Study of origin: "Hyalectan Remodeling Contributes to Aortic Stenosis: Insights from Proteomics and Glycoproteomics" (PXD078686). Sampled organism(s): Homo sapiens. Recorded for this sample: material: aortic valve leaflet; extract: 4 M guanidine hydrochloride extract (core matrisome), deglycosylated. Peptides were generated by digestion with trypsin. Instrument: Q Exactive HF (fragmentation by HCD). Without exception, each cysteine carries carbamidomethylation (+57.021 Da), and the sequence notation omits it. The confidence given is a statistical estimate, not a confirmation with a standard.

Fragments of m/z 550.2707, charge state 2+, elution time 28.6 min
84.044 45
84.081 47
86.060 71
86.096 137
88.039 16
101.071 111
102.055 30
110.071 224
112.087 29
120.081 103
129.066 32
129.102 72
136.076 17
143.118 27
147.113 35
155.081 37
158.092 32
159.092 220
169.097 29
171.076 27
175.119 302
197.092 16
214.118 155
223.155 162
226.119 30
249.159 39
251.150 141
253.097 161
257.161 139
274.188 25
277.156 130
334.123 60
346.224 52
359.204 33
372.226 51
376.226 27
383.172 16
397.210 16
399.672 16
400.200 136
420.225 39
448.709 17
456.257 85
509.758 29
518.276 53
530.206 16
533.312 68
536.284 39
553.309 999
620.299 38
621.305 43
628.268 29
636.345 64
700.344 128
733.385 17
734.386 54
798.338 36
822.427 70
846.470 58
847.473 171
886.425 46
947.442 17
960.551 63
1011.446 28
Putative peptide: VNWM[Oxidation]PPPSR
Conf.: 0.99
PTMs: oxidation on M4; Chemical formula: C49H74N14O13S; Intensity explained: 50%; Cleavages seen: 6 of 8; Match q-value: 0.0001; Measured neutral mass: 1098.527 Da; Residues whose order the peaks leave open: V1-N2, P7-S8
Fragment matches: 112.087: imm(R-NH3), 158.092: y1-NH3, 159.092: imm(W), 175.119: y1, 197.092: b2-NH3, 214.118: b2, 277.156: y5^2+, 334.123: internal WM[Oxidation], 359.204: y3, 383.172: b3-NH3, 400.200: b3, 456.257: y4, 518.276: prec-CH4SO^2+, 530.206: b4-NH3, 536.284: y5-NH3, 553.309: y5, 636.345: y6-CH4SO, 700.344: y6, 822.427: y7-CH4SO, 886.425: y7